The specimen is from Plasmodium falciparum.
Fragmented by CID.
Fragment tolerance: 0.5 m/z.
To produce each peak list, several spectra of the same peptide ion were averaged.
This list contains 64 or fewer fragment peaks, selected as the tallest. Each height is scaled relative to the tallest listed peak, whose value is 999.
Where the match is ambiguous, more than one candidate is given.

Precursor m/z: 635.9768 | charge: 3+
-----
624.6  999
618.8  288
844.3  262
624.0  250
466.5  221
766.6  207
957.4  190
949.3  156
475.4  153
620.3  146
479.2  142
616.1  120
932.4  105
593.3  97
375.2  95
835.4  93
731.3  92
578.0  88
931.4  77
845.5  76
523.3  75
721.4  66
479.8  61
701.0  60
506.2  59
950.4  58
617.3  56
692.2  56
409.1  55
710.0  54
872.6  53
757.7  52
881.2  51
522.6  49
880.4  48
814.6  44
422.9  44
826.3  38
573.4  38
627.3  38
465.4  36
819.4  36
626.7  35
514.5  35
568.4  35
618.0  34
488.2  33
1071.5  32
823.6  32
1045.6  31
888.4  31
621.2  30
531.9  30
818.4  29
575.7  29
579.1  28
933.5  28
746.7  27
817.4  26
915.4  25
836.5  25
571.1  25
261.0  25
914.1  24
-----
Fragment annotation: 506.2 y4, 620.3 y5, 721.4 y6, 835.4 y7, 949.3 y8, 475.4 y8^2, 531.9 y9^2, 731.3 b7, 844.3 b8, 957.4 b9, 479.2 b9^2, 1071.5 b10, 593.3 b11^2, 880.4 b16^2, 932.4 y8-17, 375.2 y3 or b4, 766.6 y13^2 or b14^2, 621.2 y5+i, 836.5 y7+i, 845.5 b8+i, 933.5 y8-17+i, 950.4 y8+i
Match: LGGM[+15.9949]IQDLINNTNMNNK
P(correct): 0.99
Modified residues: oxidation on M4; Calculated monoisotopic mass: 1904.9084 Da; Bond coverage: 8 of 16